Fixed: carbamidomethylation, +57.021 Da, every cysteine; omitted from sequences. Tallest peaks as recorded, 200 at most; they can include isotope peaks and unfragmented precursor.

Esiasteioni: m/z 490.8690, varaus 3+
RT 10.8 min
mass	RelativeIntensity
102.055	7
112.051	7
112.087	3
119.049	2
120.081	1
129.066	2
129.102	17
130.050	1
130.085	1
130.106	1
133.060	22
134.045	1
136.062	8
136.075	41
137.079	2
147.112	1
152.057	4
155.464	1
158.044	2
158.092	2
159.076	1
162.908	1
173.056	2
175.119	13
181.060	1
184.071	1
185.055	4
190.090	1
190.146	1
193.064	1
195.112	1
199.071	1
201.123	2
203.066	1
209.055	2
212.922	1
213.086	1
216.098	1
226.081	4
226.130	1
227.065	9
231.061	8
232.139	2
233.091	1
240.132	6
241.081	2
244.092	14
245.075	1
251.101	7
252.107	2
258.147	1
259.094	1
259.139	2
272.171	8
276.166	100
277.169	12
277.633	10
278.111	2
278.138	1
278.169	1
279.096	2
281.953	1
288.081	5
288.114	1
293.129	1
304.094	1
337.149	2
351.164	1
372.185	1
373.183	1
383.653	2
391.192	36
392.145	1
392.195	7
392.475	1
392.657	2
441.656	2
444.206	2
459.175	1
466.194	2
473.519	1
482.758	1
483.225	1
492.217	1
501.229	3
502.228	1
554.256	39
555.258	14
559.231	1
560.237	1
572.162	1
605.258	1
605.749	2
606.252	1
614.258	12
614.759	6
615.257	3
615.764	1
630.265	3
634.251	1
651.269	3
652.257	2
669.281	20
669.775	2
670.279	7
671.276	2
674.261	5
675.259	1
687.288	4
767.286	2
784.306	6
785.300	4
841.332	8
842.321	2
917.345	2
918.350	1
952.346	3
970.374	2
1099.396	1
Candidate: DQKEEGN[Deamidated]DYDTR, very strong
Molecular formula: C58H87N17O28
Matched intensity: 75%
Backbone bonds with an ion: 10 of 11
Protein match: YTH domain-containing protein 1 (YTHDC1, Q96MU7)
Species: Homo sapiens
Peak annotations: 175.119 -> y1, 276.166 -> y2, 391.192 -> y3, 554.256 -> y4, 277.633 -> y4^2, 669.281 -> y5, 784.306 -> y6, 392.657 -> y6^2, 841.332 -> y7, 970.374 -> y8, 614.258 -> y10^2, 244.092 -> b2, 372.185 -> b3, 501.229 -> b4, 630.265 -> b5, 687.288 -> b6, 917.345 -> b8, 459.175 -> b8^2, 158.092 -> y1-17, 259.139 -> y2-17, 373.183 -> y3-18, 651.269 -> y5-18, 652.257 -> y5-17, 767.286 -> y6-17, 383.653 -> y6-18^2, 605.258 -> y10-18^2, 605.749 -> y10-17^2, 669.775 -> y11-17^2, 226.081 -> b2-18, 227.065 -> b2-17, 483.225 -> b4-18, 785.300 -> b7-17, 216.098 -> a2, 173.056 -> int(GN[Deamidated]), 203.066 -> int(N[Deamidated]D-28), 231.061 -> int(N[Deamidated]D), 241.081 -> int(EE-18), 251.101 -> int(DY-28), 259.094 -> int(EE), 279.096 -> int(DY), 288.081 -> int(GN[Deamidated]D), 444.206 -> int(KEEG), 102.055 -> immonium E, 112.087 -> immonium R-17, 136.075 -> immonium Y, 137.079 -> immonium Y M+1, 252.107 -> int(DY-28) M+1, 277.169 -> y2 M+1, 278.138 -> y4^2 M+1, 392.195 -> y3 M+1, 502.228 -> b4 M+1, 555.258 -> y4 M+1, 606.252 -> y10-17^2 M+1, 614.759 -> y10^2 M+1, 615.257 -> y10^2 M+2, 615.764 -> y10^2 M+3, 670.279 -> y5 M+1, 671.276 -> y5 M+2, 918.350 -> b8 M+1

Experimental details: Sample species: Homo sapiens. Conditions of this sample: strain: K562; treatment: none (nuclear proteome); extract: nuclear extract, FASP digest; method: label-free, SAX fractionation; fraction: SAX pH 3. Proteins were digested with trypsin. For these spectra the fragmentation method was HCD.